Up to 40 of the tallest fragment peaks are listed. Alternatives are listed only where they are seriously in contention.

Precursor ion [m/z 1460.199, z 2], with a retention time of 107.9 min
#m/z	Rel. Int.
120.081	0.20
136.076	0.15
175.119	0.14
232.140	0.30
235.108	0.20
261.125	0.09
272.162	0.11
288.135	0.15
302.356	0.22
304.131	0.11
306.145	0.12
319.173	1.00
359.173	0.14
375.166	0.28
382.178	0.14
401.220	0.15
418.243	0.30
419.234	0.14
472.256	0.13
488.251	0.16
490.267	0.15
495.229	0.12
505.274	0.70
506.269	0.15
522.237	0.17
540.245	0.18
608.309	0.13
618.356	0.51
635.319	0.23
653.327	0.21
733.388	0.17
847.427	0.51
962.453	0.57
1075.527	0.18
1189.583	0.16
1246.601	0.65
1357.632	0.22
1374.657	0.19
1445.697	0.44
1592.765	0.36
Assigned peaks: imm(F) = 120.081, imm(Y) = 136.076, y1 = 175.119, y2 = 232.140, b2 = 235.108, SAL internal = 272.162, AFS-H2O internal = 288.135, AFS internal = 306.145, y3 = 319.173, b3 = 382.178, y4 = 418.243, y5-NH3 = 488.251, y5 = 505.274, b5-H2O = 522.237, b5 = 540.245, y6 = 618.356, b6-H2O = 635.319, b6 = 653.327, y7 = 733.388, y8 = 847.427, y9 = 962.453, y11 = 1189.583, y12 = 1246.601, y13-NH3 = 1357.632, y13 = 1374.657, y14 = 1445.697, y15 = 1592.765
Rank 1: YAFSALFANDNLFAQGNIDNDLSVSGR
How sure: confident, 99%
Mods: none
Chemical formula: C129H191N35O43
Calculated monoisotopic mass: 2918.3835 Da
Intensity explained: 80%
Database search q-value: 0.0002
From protein: Mitochondrial import receptor subunit TOM40 (TOM40, P23644)
Organism: Saccharomyces cerevisiae
Neutral mass: 2918.383 Da
Stretches of unproven order: Y1-A2, S4-A5, F7-L12, N17-I18

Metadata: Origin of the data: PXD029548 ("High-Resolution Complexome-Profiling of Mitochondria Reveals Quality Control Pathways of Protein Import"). Sample source (organism): Saccharomyces cerevisiae. Recorded for this sample: material: isolated mitochondria; extract: digitonin-solubilised protein complexes, blue native gel slice; fraction: gel slice 113. The digesting enzyme was trypsin. Data acquired on Orbitrap Exploris 480.